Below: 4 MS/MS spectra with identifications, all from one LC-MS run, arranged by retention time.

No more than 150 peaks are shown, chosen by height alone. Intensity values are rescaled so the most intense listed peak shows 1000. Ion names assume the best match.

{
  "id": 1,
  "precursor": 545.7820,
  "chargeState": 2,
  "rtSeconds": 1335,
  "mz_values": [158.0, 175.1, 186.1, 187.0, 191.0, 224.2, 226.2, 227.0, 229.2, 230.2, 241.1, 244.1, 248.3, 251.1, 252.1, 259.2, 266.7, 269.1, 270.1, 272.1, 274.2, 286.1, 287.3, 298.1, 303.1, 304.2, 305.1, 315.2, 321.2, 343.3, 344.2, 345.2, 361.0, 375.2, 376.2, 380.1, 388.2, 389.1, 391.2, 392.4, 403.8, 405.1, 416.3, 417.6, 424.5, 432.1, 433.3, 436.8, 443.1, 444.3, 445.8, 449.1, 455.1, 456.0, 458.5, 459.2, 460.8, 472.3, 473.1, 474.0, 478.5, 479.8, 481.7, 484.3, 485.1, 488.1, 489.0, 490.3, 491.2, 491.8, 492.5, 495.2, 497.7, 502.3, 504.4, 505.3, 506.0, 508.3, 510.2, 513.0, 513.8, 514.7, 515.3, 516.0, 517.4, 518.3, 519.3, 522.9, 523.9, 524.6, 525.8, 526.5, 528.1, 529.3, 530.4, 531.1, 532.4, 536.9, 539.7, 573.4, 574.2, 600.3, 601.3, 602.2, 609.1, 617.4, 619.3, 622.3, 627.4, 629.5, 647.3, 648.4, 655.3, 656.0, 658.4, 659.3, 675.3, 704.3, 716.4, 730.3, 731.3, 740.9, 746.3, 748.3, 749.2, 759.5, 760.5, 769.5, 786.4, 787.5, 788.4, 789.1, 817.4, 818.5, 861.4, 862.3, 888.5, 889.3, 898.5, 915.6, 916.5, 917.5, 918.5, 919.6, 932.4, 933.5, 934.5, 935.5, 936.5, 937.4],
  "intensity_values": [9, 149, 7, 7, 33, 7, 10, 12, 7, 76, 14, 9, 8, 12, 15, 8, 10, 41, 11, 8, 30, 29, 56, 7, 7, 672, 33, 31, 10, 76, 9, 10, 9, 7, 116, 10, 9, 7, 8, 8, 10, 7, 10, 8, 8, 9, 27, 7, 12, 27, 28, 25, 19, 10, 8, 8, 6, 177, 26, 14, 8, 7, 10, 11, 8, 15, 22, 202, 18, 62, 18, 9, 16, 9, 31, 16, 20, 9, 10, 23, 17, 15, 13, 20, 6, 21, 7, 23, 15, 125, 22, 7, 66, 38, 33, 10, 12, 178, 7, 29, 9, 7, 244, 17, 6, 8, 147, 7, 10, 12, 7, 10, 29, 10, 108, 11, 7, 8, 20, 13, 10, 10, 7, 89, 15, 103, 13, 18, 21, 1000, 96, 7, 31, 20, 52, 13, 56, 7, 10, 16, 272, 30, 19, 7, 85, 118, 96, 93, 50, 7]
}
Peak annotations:
- y(1) +R, 175.1
- y(2) +E, 304.2
- y(3) +E, 433.3
- y(4) +G, 490.3
- y(5) +E, 619.3
- y(6) +E, 748.3
- b(1) +[+229.1629]-L, 343.3
- b(2) +E, 472.3
- b(3) +E, 601.3
- b(4) +G, 658.4
- b(5) +E, 787.5
- b(6) +E, 916.5
- y(2)-H2O, 286.1
- a(1), 315.2
- a(2), 444.3
- a(3), 573.4
- a(6), 888.5
- p-H2O++, 536.9
- y(4) isotope, 491.2
- b(3) isotope, 602.2
- b(4) isotope, 659.3
- y(6) isotope, 749.2
- b(5) isotope, 788.4
- b(6) isotope, 917.5
Candidate sequences:
#1 [+229.1629]-LEEGEER	99%
Formula: C42[13C]4H76N11[15N]O18 | Cleavages seen: 6 of 6 | Taxon: Mus musculus

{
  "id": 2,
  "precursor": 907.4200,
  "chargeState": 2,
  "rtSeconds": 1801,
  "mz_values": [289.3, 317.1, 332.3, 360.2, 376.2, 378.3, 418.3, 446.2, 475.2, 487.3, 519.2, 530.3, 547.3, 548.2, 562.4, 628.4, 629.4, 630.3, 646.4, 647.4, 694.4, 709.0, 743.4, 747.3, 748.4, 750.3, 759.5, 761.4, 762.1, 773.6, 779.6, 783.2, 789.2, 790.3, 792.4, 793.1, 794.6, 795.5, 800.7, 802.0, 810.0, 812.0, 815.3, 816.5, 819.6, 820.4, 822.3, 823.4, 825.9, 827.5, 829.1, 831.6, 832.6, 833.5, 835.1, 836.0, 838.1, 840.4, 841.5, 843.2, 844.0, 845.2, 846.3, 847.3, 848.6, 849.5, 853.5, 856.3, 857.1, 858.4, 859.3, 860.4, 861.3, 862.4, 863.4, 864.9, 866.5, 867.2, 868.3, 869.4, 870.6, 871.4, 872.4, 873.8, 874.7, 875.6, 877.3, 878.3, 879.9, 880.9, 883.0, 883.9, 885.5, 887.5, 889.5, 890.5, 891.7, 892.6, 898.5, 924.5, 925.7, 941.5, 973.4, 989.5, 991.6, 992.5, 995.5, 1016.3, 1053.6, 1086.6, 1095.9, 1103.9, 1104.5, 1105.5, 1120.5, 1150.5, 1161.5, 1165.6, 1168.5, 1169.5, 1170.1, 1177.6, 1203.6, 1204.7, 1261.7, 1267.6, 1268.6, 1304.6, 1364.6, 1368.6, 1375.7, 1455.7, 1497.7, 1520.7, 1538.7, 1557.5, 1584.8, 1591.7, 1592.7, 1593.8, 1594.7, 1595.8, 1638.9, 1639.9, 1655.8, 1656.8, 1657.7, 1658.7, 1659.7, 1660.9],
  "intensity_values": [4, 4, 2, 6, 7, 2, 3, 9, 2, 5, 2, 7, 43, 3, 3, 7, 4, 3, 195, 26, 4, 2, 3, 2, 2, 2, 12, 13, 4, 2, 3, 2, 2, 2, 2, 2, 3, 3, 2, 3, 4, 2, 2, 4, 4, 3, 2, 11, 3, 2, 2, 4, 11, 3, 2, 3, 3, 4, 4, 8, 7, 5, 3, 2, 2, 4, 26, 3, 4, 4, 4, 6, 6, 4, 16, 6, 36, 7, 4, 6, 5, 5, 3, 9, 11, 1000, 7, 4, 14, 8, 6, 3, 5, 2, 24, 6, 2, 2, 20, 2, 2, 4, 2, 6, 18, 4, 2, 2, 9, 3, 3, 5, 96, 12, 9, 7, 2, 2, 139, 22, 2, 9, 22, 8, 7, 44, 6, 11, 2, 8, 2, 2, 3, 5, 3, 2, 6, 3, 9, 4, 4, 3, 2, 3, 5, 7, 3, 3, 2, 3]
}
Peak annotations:
- y(6), 646.4
- b(8), 1168.5
- y(6) isotope, 647.4
- b(8) isotope, 1169.5
Candidate sequences:
#1 [+229.1629]-SETM[+15.9949]ETEDVPTSSR	90%
Formula: C69[13C]4H121N18[15N]O32S | Cleavages seen: 1 of 13 | Taxon: Mus musculus

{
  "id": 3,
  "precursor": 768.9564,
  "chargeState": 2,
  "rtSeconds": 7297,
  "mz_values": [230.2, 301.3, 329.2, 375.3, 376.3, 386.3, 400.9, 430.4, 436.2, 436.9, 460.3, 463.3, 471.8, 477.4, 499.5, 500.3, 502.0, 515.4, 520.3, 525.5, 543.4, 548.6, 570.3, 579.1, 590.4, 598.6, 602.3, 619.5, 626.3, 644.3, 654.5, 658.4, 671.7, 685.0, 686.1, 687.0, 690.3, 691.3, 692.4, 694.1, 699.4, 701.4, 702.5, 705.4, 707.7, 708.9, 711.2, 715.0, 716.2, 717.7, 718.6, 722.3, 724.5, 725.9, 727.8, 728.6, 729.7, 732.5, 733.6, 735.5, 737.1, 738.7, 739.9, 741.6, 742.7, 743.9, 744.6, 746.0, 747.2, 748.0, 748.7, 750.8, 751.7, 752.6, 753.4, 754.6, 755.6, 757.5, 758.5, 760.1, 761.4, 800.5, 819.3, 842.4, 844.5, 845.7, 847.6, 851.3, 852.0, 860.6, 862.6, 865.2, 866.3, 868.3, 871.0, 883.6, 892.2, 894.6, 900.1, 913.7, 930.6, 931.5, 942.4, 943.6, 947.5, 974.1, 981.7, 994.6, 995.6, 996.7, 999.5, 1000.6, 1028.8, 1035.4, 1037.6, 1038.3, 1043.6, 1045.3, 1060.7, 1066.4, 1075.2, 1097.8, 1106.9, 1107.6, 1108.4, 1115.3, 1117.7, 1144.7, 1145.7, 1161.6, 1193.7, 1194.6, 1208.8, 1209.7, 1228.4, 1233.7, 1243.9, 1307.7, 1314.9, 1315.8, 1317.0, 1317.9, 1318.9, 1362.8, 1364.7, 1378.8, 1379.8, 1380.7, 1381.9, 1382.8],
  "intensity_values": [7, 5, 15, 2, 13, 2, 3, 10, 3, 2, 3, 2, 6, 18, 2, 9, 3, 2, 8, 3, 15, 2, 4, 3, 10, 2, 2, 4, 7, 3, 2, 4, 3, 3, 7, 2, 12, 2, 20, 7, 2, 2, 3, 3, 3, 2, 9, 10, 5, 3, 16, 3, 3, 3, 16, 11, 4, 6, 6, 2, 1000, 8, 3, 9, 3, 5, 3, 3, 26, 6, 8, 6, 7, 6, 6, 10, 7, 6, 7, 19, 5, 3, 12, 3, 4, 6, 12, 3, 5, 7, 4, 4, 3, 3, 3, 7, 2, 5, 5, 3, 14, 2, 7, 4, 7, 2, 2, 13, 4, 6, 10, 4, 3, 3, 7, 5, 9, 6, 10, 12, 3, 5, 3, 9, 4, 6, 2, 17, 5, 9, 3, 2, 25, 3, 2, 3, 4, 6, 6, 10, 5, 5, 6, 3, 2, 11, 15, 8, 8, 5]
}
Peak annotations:
- y(8), 1208.8
- y(8) isotope, 1209.7
Candidate sequences:
#1 [+229.1629]-VTLM[+15.9949]EQLTK[+229.1629]	90%
Formula: C62[13C]8H123N13[15N]2O20S | Cleavages seen: 1 of 8 | Taxon: Mus musculus

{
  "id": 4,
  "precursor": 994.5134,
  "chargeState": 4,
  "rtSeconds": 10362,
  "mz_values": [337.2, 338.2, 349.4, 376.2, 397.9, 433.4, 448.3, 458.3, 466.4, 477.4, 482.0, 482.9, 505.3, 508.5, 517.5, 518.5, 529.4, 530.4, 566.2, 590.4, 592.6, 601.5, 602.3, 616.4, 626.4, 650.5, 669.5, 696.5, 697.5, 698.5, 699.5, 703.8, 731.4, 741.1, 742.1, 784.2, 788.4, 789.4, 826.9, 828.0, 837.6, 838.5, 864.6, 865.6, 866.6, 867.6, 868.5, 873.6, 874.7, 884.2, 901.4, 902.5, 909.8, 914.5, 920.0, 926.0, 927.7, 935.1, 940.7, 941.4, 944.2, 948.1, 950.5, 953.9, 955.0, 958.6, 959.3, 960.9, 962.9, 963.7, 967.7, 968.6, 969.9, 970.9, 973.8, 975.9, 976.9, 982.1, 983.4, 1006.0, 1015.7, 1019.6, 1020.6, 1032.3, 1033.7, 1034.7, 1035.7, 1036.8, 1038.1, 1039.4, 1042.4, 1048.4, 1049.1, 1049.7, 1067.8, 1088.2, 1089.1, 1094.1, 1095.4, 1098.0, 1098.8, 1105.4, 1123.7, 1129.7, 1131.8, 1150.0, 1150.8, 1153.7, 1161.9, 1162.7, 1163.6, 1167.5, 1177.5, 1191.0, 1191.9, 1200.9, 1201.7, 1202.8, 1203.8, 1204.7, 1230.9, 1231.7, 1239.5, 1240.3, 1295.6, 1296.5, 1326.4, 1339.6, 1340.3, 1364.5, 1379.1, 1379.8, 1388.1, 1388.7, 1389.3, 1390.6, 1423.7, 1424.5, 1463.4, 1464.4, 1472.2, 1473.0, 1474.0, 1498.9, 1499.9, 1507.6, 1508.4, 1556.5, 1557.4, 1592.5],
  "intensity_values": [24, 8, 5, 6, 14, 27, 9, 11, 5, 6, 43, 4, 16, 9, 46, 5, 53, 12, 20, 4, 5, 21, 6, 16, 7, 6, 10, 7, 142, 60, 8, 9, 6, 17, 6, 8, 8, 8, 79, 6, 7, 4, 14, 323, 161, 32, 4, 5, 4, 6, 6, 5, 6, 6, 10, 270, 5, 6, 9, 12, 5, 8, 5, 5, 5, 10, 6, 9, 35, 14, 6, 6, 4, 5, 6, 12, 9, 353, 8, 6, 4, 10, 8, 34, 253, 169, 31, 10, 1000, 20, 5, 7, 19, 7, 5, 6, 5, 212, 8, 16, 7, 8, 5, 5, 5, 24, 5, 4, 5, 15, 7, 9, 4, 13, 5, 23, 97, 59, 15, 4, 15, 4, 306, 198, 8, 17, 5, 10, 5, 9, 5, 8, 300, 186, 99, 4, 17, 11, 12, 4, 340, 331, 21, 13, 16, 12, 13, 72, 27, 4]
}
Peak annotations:
- y(21)++, 1239.5
- y(24)++ +PSL, 1388.1
- y(26)++ +PA, 1472.2
- b(3) +[+229.1629]-DLA, 529.4
- b(5) +PA, 697.5
- b(7) +PA, 865.6
- b(7)++, 433.4
- b(8)++ +P, 482.0
- b(9) +A, 1033.7
- b(9)++, 517.5
- b(11) +PA, 1201.7
- b(11)++, 601.5
- y(10)-NH3, 1388.7
- b(3) isotope, 530.4
- b(5) isotope, 698.5
- b(7) isotope, 866.6
- b(9) isotope, 1034.7
- b(11) isotope, 1202.8
Candidate sequences:
#1 [+229.1629]-DLAPAPAPAPAPSLPGNLGDGTLSC[+57.0215]RPEC[+57.0215]SGELTK[+229.1629]	90%
Formula: C165[13C]8H282N44[15N]2O56S2 | Cleavages seen: 7 of 34 | Taxon: Mus musculus

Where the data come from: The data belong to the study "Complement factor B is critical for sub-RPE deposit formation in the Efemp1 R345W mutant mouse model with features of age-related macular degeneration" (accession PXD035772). Sample: Mus musculus. Enzyme: trypsin. MS/MS on Orbitrap Fusion Lumos, fragmentation by CID. Expect fragment mass errors of up to 0.5 m/z.